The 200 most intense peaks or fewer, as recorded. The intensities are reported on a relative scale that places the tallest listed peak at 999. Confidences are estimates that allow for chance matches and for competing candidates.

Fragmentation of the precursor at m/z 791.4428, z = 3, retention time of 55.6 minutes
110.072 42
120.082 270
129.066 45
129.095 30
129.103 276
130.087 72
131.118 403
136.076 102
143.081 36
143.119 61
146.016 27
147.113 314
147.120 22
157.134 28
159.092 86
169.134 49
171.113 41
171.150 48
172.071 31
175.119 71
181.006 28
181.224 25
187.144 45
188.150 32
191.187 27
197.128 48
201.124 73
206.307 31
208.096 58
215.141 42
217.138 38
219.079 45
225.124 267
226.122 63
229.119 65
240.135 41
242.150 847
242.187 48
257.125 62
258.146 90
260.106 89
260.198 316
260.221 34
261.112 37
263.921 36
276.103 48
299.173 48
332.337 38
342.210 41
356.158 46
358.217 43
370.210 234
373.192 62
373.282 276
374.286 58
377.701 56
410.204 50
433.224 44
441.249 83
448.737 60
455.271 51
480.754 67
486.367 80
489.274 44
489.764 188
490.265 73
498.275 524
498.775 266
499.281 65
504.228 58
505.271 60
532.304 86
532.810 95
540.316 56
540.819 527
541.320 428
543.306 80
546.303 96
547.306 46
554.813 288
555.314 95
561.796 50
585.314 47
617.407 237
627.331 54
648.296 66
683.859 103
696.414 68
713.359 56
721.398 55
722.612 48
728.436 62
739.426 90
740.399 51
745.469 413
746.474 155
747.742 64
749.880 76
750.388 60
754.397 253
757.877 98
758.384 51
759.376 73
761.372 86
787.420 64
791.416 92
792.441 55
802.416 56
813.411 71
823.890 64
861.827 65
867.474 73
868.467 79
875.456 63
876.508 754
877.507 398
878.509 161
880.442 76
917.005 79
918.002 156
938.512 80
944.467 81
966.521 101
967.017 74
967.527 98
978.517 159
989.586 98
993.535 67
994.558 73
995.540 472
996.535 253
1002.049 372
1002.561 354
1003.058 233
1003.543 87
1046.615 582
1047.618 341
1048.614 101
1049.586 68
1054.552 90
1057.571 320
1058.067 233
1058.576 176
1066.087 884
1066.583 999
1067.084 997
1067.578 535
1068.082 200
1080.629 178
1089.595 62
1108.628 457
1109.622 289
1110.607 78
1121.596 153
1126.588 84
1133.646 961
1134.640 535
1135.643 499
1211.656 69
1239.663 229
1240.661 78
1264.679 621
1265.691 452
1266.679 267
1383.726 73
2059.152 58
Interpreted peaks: 129.103: y1-H2O | 130.087: y1-NH3 | 143.119: internal AV-CO | 147.113: y1 | 171.113: internal AV | 172.071: internal NG | 187.144: y3^2 | 219.079: internal MS | 225.124: b2-NH3 | 240.135: internal SGL-H2O | 242.150: b2 | 242.187: y2-H2O | 257.125: internal QQ | 258.146: internal SGL | 260.106: internal MQ | 260.198: y2 | 261.112: internal MQ 13C | 276.103: internal MSG | 299.173: internal QAV | 342.210: a3 | 358.217: internal MLL | 370.210: b3 | 373.192: internal LMQ | 373.282: y3 | 374.286: y3 13C | 441.249: b4 | 455.271: internal QAVR | 486.367: y4 | 489.274: b9-H2O^2 | 489.764: b9-NH3^2 | 490.265: b9-NH3^2 13C | 498.275: b9^2 | 498.775: b9^2 13C | 499.281: b9^2 13C2 | 540.316: b5 | 546.303: b10-NH3^2 | 554.813: b10^2 | 555.314: b10^2 13C | 617.407: y5 | 683.859: b13-NH3^2 | 696.414: b6 | 728.436: y6-NH3 | 740.399: b14-NH3^2 | 745.469: y6 | 746.474: y6 13C | 876.508: y7 | 877.507: y7 13C | 878.509: y7 13C2 | 917.005: y16^2 | 938.512: b8 | 978.517: b9-NH3 | 989.586: y8 | 993.535: y18-NH3^2 | 995.540: b9 | 996.535: b9 13C | 1002.049: y18^2 | 1046.615: y9 | 1047.618: y9 13C | 1048.614: y9 13C2 | 1057.571: y19-NH3^2 | 1058.067: y19-NH3^2 13C | 1058.576: y19-NH3^2 13C2 | 1066.087: y19^2 | 1066.583: y19^2 13C | 1067.084: y19^2 13C2 | 1067.578: y19^2 13C3 | 1080.629: a10 | 1108.628: b10 | 1109.622: b10 13C | 1121.596: y20-NH3^2 | 1133.646: y10 | 1134.640: y10 13C | 1135.643: y10 13C2 | 1239.663: b11 | 1240.661: b11 13C | 1264.679: y11 | 1265.691: y11 13C | 1383.726: b13
Rank 1: LQQAVRQNGLMSGLMQMLLLK
Estimated probability: 0.99
Alternatives: none close
PTMs: none
Share of listed intensity explained: 71%
Organism: Homo sapiens
Residues the ladder does not order: L1-Q2, Q7-N8

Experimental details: The sample derives from Homo sapiens. Proteins were subjected to digestion with trypsin. Precursors were fragmented using HCD.